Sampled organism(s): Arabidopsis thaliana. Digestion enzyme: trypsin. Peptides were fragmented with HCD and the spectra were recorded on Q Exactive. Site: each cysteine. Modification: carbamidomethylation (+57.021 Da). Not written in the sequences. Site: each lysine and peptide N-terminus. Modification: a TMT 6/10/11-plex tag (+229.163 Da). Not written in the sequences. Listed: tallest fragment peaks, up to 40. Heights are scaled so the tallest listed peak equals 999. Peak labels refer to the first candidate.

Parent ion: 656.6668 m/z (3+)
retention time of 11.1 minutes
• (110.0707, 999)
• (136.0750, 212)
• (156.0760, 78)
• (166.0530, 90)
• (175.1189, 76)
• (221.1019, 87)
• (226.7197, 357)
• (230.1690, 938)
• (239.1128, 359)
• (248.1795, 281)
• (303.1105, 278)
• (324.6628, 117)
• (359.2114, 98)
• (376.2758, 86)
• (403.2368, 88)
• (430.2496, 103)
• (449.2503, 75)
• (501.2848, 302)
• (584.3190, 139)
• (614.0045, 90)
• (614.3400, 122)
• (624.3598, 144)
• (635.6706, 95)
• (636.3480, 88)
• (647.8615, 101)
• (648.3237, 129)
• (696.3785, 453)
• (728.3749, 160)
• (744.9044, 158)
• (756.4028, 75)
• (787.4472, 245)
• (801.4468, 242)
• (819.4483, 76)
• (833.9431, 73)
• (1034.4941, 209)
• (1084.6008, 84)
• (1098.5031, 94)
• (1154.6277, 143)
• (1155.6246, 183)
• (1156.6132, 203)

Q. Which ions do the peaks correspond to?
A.
- 166.0530: y(1) +M(+15.99)
- 303.1105: y(2) +H
- 359.2114: b(1) +E
- 430.2496: b(2) +A
- 501.2848: b(3) +A
- 648.3237: b(4) +M(+15.99)
- 1098.5031: b(8)
- 728.3749: b(9)(2+) +K
- 239.1128: y(2)-64
- 449.2503: y(4)-64
- 1084.6008: y(7)-64
- 584.3190: b(4)-64
- 756.4028: b(6)-64
- 1034.4941: b(8)-64
- 636.3480: int YDK
- 110.0707: H immonium
- 136.0750: Y immonium
- 230.1690: tag ion

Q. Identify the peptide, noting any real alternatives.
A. EAAM(+15.99)ATYDKPIHM(+15.99)
Certainty: secure, 99%

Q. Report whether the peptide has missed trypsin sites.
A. None.

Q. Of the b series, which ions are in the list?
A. b1, b2, b3, b4, b8 and b9.